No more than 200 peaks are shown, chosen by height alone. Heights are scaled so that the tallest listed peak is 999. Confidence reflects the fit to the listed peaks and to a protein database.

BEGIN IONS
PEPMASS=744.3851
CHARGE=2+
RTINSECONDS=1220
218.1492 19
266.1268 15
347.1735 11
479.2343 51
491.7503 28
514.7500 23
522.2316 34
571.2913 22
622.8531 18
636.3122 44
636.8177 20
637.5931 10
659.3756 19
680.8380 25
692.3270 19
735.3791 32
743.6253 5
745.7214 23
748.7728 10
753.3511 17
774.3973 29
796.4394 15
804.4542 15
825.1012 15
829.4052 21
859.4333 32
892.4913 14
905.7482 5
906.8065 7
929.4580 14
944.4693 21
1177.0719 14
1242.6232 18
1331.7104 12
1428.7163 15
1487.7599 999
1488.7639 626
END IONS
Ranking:
* RYSDGLHQAIEAK [0.99]
Mods: none; Formula: C64H102N20O21; Calculated monoisotopic mass: 1486.7528 Da; Error: +1.9 ppm; Cleavages seen: 7 of 12; Protein's organism: Flavobacterium johnsoniae; Observed mass: 1486.756 Da; Residues whose order the peaks leave open: R1-D4, G5-L6, A12-K13
Labelled peaks:
218.1492 y2 +AK
659.3756 y6
796.4394 y7 +H
522.2316 b4
692.3270 b6 +GL
829.4052 b7 +H
479.2343 b8^2+ +Q
514.7500 b9^2+ +A
571.2913 b10^2+ +I
892.4913 y8-NH3
735.3791 parent-H2O^2+
1487.7599 parent
1488.7639 parent 13C

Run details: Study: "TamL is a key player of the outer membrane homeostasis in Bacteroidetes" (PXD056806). In terms of species, the sample is from Flavobacterium johnsoniae. Experimental condition: medium: CYE medium. Digestion was done with trypsin. The mass spectrometer was timsTOF Pro.